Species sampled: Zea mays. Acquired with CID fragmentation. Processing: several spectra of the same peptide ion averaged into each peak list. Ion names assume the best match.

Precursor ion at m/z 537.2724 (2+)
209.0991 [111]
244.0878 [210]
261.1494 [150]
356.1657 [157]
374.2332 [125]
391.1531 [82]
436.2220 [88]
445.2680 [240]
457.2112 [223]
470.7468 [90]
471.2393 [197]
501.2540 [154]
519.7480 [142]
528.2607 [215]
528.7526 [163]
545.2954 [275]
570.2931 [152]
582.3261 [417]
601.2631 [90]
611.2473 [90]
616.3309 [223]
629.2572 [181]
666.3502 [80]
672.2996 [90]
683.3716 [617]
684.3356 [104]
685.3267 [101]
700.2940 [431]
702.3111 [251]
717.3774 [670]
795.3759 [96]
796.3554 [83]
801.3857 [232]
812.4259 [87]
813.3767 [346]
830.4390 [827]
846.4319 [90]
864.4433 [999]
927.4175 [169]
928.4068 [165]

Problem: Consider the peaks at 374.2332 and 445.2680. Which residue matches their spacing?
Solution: The gap is 71.0348, which matches alanine (A), residue mass 71.0371.

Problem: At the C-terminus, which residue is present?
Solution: K = lysine.

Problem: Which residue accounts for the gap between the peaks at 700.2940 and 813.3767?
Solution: The match is leucine or isoleucine (L/I): gap 113.0827, residue mass 113.0841.

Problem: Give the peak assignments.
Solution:
y2 +NK: 261.1494
y3 +I: 374.2332
y4 +A: 445.2680
y5 +H: 582.3261
y6 +T: 683.3716
y7 +F: 830.4390
b2 +DQ: 244.0878
b3 +F: 391.1531
b5 +TH: 629.2572
b6 +A: 700.2940
b7 +I: 813.3767
b8 +N: 927.4175
y6-NH3: 666.3502
y7-H2O: 812.4259
y8-H2O^2: 470.7468
y8-NH3^2: 471.2393
b5-H2O: 611.2473
b7-NH3: 796.3554
a5: 601.2631
a6: 672.2996
precursor-H2O^2: 528.2607
precursor-NH3^2: 528.7526
int. HA: 209.0991
int. HAIN: 436.2220
int. FTHA: 457.2112
b8+i: 928.4068

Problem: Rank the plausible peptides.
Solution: DQFTHAINK, probability 99%